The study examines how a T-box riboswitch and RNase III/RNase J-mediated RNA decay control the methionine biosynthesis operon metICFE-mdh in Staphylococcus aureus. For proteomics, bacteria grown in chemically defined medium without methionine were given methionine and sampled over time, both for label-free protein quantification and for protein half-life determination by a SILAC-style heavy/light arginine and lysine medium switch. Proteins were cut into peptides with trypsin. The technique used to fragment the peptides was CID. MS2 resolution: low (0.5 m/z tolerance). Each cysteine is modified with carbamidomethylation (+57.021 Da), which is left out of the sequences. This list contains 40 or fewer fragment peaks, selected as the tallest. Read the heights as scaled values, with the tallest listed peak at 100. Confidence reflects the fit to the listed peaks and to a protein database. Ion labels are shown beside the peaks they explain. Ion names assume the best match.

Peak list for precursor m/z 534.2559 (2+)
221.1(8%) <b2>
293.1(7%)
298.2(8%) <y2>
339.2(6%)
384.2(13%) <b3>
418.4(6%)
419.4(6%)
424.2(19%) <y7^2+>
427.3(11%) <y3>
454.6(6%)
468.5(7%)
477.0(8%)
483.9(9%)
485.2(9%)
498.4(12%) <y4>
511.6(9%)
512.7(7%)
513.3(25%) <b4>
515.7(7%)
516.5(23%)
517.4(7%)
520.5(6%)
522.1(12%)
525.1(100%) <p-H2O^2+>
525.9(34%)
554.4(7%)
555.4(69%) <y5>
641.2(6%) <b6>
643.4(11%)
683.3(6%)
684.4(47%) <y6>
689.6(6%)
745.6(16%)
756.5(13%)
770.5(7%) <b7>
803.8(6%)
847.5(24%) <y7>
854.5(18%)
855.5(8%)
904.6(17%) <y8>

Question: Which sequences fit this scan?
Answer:
- YGYEGAELR[Label:13C(6)15N(4)], near certain, 99%

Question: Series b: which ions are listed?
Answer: b2, b3, b4, b6 and b7.